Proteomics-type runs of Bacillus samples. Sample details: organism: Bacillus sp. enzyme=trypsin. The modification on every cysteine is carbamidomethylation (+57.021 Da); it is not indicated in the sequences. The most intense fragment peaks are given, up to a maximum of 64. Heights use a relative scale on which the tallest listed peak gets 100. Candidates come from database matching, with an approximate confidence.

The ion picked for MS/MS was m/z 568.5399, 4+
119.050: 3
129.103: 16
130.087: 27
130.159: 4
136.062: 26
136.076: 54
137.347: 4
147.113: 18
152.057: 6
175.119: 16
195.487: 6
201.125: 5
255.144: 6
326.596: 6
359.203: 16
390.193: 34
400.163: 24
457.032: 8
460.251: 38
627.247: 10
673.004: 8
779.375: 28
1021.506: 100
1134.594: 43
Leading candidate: VRQEEHIELIASENYTSPR [0.90]
Modified residues: none
Chemical formula: C97H155N29O34
Precursor error: +0.6 ppm
Bond coverage: 6 of 18
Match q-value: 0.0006
Precursor neutral mass: 2270.130 Da
Interpreted peaks:
- 136.076: imm. Y
- 175.119: y1
- 255.144: y2-NH3
- 359.203: y3
- 390.193: b6++
- 460.251: y4
- 779.375: b6
- 1021.506: b8
- 1134.594: b9